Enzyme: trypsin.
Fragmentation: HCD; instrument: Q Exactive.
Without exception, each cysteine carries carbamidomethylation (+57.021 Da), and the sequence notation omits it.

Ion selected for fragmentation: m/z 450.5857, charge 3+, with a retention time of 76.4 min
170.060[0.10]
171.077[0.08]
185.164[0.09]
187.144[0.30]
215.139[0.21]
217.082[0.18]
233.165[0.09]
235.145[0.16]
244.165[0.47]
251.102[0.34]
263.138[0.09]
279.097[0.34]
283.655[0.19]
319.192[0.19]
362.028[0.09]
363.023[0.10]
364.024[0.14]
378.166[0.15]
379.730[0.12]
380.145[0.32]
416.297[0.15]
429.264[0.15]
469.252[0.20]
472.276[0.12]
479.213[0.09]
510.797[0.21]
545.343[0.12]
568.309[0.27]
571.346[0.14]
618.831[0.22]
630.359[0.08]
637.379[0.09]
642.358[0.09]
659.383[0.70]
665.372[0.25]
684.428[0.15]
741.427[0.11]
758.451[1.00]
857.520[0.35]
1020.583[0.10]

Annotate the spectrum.
| m/z | ion |
|---|---|
| 416.297 | y3 |
| 545.343 | y4 |
| 659.383 | y5 |
| 758.451 | y6 |
| 379.730 | y6++ |
| 857.520 | y7 |
| 429.264 | y7++ |
| 1020.583 | y8 |
| 510.797 | y8++ |
| 568.309 | y9++ |
| 618.831 | y10++ |
| 215.139 | b2 |
| 642.358 | y5-NH3 |
| 741.427 | y6-NH3 |
| 187.144 | a2 |
| 217.082 | int TD |
| 235.145 | int YV-CO |
| 251.102 | int DY-CO |
| 263.138 | int YV |
| 279.097 | int DY |
| 378.166 | int DYV |
| 380.145 | int TDY |
| 479.213 | int TDYV |

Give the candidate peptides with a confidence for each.
  LTDYVVNELRK [very high]

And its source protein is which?
AB hydrolase-1 domain-containing protein (aq_327, O66664), residues 60 to 70.

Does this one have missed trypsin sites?
The peptide has 1, after R10.

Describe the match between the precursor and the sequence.
Calculation gives m/z 450.5856, hence an error of +0.2 ppm.

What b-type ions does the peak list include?
b2.